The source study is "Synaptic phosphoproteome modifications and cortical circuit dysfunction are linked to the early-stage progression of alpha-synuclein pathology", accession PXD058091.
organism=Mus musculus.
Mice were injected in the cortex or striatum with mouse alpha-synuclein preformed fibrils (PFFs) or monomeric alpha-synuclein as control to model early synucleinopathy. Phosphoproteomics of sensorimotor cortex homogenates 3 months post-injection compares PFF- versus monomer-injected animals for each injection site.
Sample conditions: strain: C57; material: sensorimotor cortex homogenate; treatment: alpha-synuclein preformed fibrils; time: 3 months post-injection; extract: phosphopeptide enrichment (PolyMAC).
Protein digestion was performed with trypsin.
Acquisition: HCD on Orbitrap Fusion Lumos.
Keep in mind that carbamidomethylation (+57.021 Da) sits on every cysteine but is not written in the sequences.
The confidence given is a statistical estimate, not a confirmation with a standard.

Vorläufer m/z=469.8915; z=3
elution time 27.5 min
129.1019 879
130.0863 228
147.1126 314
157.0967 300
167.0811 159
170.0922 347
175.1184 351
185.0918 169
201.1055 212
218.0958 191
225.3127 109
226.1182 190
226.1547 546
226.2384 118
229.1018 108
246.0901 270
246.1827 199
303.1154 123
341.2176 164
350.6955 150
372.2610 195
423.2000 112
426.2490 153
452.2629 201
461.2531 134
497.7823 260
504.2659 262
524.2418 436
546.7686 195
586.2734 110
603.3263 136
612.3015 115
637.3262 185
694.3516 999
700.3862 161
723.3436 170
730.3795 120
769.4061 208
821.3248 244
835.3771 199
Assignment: SPMPKS[+79.9663]PVEEVK (confidence 99%)
Modified residues: phosphorylation on S6
Elemental formula: C58H99N14O22PS
Precursor mass error: +0.7 ppm
Backbone bonds with an ion: 7 of 11
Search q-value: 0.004
Source protein: Neurofilament medium polypeptide (Nefm, P08553)
Location: 605-616
Organism: Mus musculus
Order not shown by the fragments: S1-P2, P4-S6
Explained peaks:
129.1019 879 [y1-H2O]
130.0863 228 [y1-NH3]
147.1126 314 [y1]
157.0967 300 [a2]
167.0811 159 [b2-H2O]
170.0922 347 [n/a]
175.1184 351 [n/a]
185.0918 169 [b2]
201.1055 212 [n/a]
218.0958 191 [n/a]
225.3127 109 [n/a]
226.1182 190 [n/a]
226.1547 546 [n/a]
226.2384 118 [n/a]
229.1018 108 [n/a]
246.0901 270 [n/a]
246.1827 199 [y2]
303.1154 123 [n/a]
341.2176 164 [n/a]
350.6955 150 [y6++]
372.2610 195 [n/a]
423.2000 112 [n/a]
426.2490 153 [n/a]
452.2629 201 [n/a]
461.2531 134 [n/a]
497.7823 260 [y9-H3PO4++]
504.2659 262 [y4]
524.2418 436 [n/a]
546.7686 195 [y9++]
586.2734 110 [n/a]
603.3263 136 [y5]
612.3015 115 [n/a]
637.3262 185 [n/a]
694.3516 999 [n/a]
700.3862 161 [y6]
723.3436 170 [n/a]
730.3795 120 [n/a]
769.4061 208 [y7-H3PO4]
821.3248 244 [n/a]
835.3771 199 [n/a]